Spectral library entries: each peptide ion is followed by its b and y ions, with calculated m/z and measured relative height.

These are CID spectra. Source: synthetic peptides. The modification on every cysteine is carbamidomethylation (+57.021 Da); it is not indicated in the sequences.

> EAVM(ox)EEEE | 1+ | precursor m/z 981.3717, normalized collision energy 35
m_z: 277.103; ab: 1; ann: y2
m_z: 406.146; ab: 10; ann: y3
m_z: 447.191; ab: 6; ann: b4
m_z: 535.188; ab: 15; ann: y4
m_z: 576.233; ab: 12; ann: b5
m_z: 682.224; ab: 23; ann: y5
m_z: 705.276; ab: 54; ann: b6
m_z: 781.292; ab: 14; ann: y6
m_z: 834.319; ab: 100; ann: b7
m_z: 852.329; ab: 1; ann: y7

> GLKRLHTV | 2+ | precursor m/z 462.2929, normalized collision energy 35
m_z: 219.134; ab: 17; ann: y2
m_z: 353.230; ab: 61; ann: b6 2+
m_z: 377.240; ab: 57; ann: y6 2+
m_z: 403.753; ab: 100; ann: b7 2+
m_z: 455.309; ab: 9; ann: b4
m_z: 568.393; ab: 9; ann: b5
m_z: 625.378; ab: 9; ann: y5
m_z: 705.452; ab: 35; ann: b6
m_z: 753.473; ab: 9; ann: y6

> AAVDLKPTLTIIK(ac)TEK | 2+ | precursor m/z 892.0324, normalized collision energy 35
m_z: 357.177; ab: 4; ann: b4
m_z: 377.203; ab: 1; ann: y3
m_z: 470.261; ab: 8; ann: b5
m_z: 547.309; ab: 4; ann: y4
m_z: 593.358; ab: 2; ann: y10 2+
m_z: 598.356; ab: 3; ann: b6
m_z: 657.406; ab: 4; ann: y11 2+
m_z: 660.393; ab: 3; ann: y5
m_z: 695.409; ab: 2; ann: b7
m_z: 703.935; ab: 7; ann: b13 2+
m_z: 713.948; ab: 6; ann: y12 2+
m_z: 771.461; ab: 3; ann: y13 2+
m_z: 773.477; ab: 3; ann: y6
m_z: 796.456; ab: 2; ann: b8
m_z: 818.980; ab: 1; ann: b15 2+
m_z: 820.995; ab: 4; ann: y14 2+
m_z: 856.514; ab: 3; ann: y15 2+
m_z: 874.524; ab: 15; ann: y7
m_z: 909.540; ab: 1; ann: b9
m_z: 987.608; ab: 2; ann: y8
m_z: 1010.588; ab: 2; ann: b10
m_z: 1088.656; ab: 4; ann: y9
m_z: 1123.672; ab: 2; ann: b11
m_z: 1185.709; ab: 100; ann: y10
m_z: 1236.756; ab: 2; ann: b12
m_z: 1313.804; ab: 10; ann: y11
m_z: 1406.862; ab: 2; ann: b13
m_z: 1426.888; ab: 2; ann: y12
m_z: 1507.909; ab: 1; ann: b14
m_z: 1541.915; ab: 1; ann: y13
m_z: 1636.952; ab: 2; ann: b15

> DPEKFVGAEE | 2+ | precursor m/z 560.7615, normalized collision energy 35
m_z: 213.087; ab: 7; ann: b2
m_z: 277.103; ab: 19; ann: y2
m_z: 342.130; ab: 15; ann: b3
m_z: 348.140; ab: 9; ann: y3
m_z: 358.684; ab: 3; ann: b6 2+
m_z: 387.195; ab: 14; ann: b7 2+
m_z: 390.200; ab: 3; ann: y7 2+
m_z: 405.162; ab: 33; ann: y4
m_z: 422.714; ab: 8; ann: b8 2+
m_z: 454.722; ab: 30; ann: y8 2+
m_z: 470.225; ab: 17; ann: b4
m_z: 487.235; ab: 59; ann: b9 2+
m_z: 503.248; ab: 24; ann: y9 2+
m_z: 504.230; ab: 29; ann: y5
m_z: 617.293; ab: 15; ann: b5
m_z: 651.298; ab: 16; ann: y6
m_z: 716.361; ab: 100; ann: b6
m_z: 773.383; ab: 18; ann: b7
m_z: 779.393; ab: 23; ann: y7
m_z: 844.420; ab: 57; ann: b8
m_z: 908.436; ab: 13; ann: y8
m_z: 973.463; ab: 54; ann: b9

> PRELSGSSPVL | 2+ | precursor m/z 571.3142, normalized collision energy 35
m_z: 231.170; ab: 1; ann: y2
m_z: 254.161; ab: 3; ann: b2
m_z: 328.223; ab: 27; ann: y3
m_z: 383.204; ab: 1; ann: b3
m_z: 407.706; ab: 3; ann: b8 2+
m_z: 415.255; ab: 10; ann: y4
m_z: 456.233; ab: 35; ann: b9 2+
m_z: 496.288; ab: 37; ann: b4
m_z: 502.287; ab: 1; ann: y5
m_z: 505.767; ab: 100; ann: b10 2+
m_z: 559.309; ab: 3; ann: y6
m_z: 583.320; ab: 6; ann: b5
m_z: 640.341; ab: 3; ann: b6
m_z: 646.341; ab: 4; ann: y7
m_z: 727.373; ab: 12; ann: b7
m_z: 814.405; ab: 42; ann: b8
m_z: 888.467; ab: 1; ann: y9
m_z: 1010.527; ab: 7; ann: b10

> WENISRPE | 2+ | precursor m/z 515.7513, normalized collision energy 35
m_z: 245.113; ab: 47; ann: y2
m_z: 316.129; ab: 50; ann: b2
m_z: 358.190; ab: 1; ann: y6 2+
m_z: 401.214; ab: 17; ann: y3
m_z: 430.172; ab: 20; ann: b3
m_z: 442.225; ab: 7; ann: b7 2+
m_z: 488.246; ab: 61; ann: y4
m_z: 543.256; ab: 20; ann: b4
m_z: 601.330; ab: 19; ann: y5
m_z: 630.288; ab: 5; ann: b5
m_z: 715.373; ab: 100; ann: y6
m_z: 786.389; ab: 37; ann: b6
m_z: 844.416; ab: 7; ann: y7

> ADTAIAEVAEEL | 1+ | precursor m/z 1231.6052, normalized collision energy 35
m_z: 472.240; ab: 2; ann: b5
m_z: 543.277; ab: 2; ann: b6
m_z: 672.320; ab: 10; ann: b7
m_z: 689.335; ab: 1; ann: y6
m_z: 760.372; ab: 2; ann: y7
m_z: 771.388; ab: 31; ann: b8
m_z: 842.425; ab: 23; ann: b9
m_z: 971.468; ab: 40; ann: b10
m_z: 1100.511; ab: 100; ann: b11

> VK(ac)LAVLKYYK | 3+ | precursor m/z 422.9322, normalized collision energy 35
m_z: 135.594; ab: 1; ann: b2 2+
m_z: 147.113; ab: 2; ann: y1
m_z: 270.181; ab: 16; ann: b2
m_z: 301.171; ab: 3; ann: y4 2+
m_z: 310.176; ab: 3; ann: y2
m_z: 357.713; ab: 7; ann: y5 2+
m_z: 383.265; ab: 6; ann: b3
m_z: 407.247; ab: 7; ann: y6 2+
m_z: 442.766; ab: 9; ann: y7 2+
m_z: 454.302; ab: 8; ann: b4
m_z: 473.239; ab: 15; ann: y3
m_z: 479.310; ab: 3; ann: b8 2+
m_z: 499.308; ab: 100; ann: y8 2+
m_z: 553.371; ab: 11; ann: b5
m_z: 560.842; ab: 2; ann: b9 2+
m_z: 584.360; ab: 75; ann: y9 2+
m_z: 601.334; ab: 10; ann: y4
m_z: 666.455; ab: 4; ann: b6
m_z: 714.419; ab: 8; ann: y5
m_z: 813.487; ab: 4; ann: y6
m_z: 884.524; ab: 3; ann: y7
m_z: 957.613; ab: 1; ann: b8

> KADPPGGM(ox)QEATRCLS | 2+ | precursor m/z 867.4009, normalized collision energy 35
m_z: 315.166; ab: 8; ann: b3
m_z: 661.795; ab: 1; ann: y12 2+
m_z: 678.322; ab: 15; ann: b13 2+
m_z: 707.350; ab: 2; ann: y6
m_z: 710.321; ab: 100; ann: y13 2+
m_z: 767.835; ab: 2; ann: y14 2+
m_z: 803.353; ab: 1; ann: y15 2+
m_z: 814.880; ab: 6; ann: b15 2+
m_z: 836.393; ab: 6; ann: y7
m_z: 1355.637; ab: 5; ann: b13
m_z: 1419.635; ab: 18; ann: y13